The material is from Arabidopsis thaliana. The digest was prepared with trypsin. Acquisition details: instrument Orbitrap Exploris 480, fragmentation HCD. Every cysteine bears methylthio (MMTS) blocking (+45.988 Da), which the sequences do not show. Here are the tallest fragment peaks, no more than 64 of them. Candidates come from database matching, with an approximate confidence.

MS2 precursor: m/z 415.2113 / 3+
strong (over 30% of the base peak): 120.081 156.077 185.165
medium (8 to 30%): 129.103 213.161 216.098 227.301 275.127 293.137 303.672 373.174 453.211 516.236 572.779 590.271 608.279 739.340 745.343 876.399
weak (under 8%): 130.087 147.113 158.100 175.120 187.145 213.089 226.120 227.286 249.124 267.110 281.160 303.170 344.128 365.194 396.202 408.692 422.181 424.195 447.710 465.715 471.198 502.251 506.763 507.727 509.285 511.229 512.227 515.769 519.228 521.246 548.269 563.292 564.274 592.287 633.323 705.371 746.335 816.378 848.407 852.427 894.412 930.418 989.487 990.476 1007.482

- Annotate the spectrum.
    156.077 y1
  293.137 y2
  422.181 y3
  521.246 y4
  608.279 y5
  745.343 y6
  373.174 y6++
  816.378 y7
  408.692 y7++
  930.418 y8
  465.715 y8++
  516.236 y9++
  572.779 y10++
  213.161 b2
  275.127 y2-H2O
  590.271 y5-H2O
  507.727 y9-NH3++
  564.274 y10-NH3++
  705.371 b7-H2O
  185.165 a2
  216.098 int. TN
  267.110 int. EH
  424.195 int. TNAH
  453.211 int. HSVE

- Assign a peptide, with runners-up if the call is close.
  VLTNAHSVEHH (99%)

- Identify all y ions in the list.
  y1, y2, y3, y4, y5, y6, y7, y8, y9 and y10.